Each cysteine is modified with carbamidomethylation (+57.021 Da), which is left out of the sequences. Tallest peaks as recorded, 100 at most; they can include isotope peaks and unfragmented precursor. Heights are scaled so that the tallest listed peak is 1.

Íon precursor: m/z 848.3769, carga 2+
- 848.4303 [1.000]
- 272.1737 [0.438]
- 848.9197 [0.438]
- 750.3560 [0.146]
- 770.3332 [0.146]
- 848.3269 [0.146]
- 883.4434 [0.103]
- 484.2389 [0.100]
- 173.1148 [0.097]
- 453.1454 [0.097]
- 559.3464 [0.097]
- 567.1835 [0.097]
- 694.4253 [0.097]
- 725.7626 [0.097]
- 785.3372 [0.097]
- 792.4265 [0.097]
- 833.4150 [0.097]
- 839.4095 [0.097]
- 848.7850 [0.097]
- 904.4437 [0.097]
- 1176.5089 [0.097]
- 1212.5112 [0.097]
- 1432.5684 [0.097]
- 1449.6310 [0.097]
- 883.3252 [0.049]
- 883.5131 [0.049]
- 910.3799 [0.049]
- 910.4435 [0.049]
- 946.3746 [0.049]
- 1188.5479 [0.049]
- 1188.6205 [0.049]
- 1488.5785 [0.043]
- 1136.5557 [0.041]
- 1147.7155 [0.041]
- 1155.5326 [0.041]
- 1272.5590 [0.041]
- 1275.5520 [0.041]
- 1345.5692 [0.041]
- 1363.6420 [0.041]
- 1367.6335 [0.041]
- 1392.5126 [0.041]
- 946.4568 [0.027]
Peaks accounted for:
m/z 272.1737: y2
m/z 770.3332: y7
m/z 883.4434: y8
m/z 1449.6310: y12
m/z 1212.5112: b10
m/z 1432.5684: y12-NH3
m/z 453.1454: int. CEY
Rank 1: FVNCEYIGNDPDPR (confidence 0.90)
Calculated mass: 1694.7359 Da
Matched intensity: 22%
Bonds covered: 5 of 13

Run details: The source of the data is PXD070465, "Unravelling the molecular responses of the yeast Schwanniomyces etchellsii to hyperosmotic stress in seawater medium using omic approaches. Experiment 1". Conditions of this sample: organism: Schwanniomyces etchellsii; strain: CECT 11406; material: yeast cells. Protein digestion was performed with trypsin. The data come from TripleTOF 6600+.